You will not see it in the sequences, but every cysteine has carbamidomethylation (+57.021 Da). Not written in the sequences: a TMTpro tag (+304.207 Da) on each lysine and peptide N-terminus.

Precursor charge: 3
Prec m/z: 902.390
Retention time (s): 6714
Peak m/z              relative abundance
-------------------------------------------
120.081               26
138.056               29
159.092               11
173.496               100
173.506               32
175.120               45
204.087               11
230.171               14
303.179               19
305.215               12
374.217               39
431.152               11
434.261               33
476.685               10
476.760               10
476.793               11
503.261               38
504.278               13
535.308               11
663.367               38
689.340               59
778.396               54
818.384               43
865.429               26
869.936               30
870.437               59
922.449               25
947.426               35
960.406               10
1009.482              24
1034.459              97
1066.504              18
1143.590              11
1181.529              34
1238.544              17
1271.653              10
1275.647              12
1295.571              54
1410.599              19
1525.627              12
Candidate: ETQDSGSGNDDGGFSEEWEAQR 99%
Mods: only the fixed ones
Elemental formula: C104[13C]7H162N30[15N]2O47
Theoretical neutral mass: 2704.1446 Da
Intensity explained: 68%
Backbone bonds with an ion: 21 of 21
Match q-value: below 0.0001
Species: Mus musculus
Neutral mass: 2704.148 Da
Stretches of unproven order: none
Fragment annotation: 175.12 (y1 +R) | 303.18 (y2 +Q) | 374.22 (y3 +A) | 503.26 (y4 +E) | 689.34 (y5 +W) | 818.38 (y6 +E) | 947.43 (y7 +E) | 1034.46 (y8 +S) | 1181.53 (y9 +F) | 1238.54 (y10 +G) | 1525.63 (y13 +DDG) | 434.26 (b1 +E) | 535.31 (b2 +T) | 663.37 (b3 +Q) | 778.40 (b4 +D) | 865.43 (b5 +S) | 922.45 (b6 +G) | 1009.48 (b7 +S) | 1066.50 (b8 +G) | 1295.57 (b10 +ND) | 1410.60 (b11 +D) | 120.08 (immonium F) | 159.09 (immonium W) | 305.22 (tag ion)

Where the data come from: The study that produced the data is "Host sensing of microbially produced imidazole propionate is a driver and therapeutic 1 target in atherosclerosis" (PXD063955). Taxon: Mus musculus. The proteins were cleaved with trypsin. Fragmentation: HCD; instrument: Orbitrap Fusion.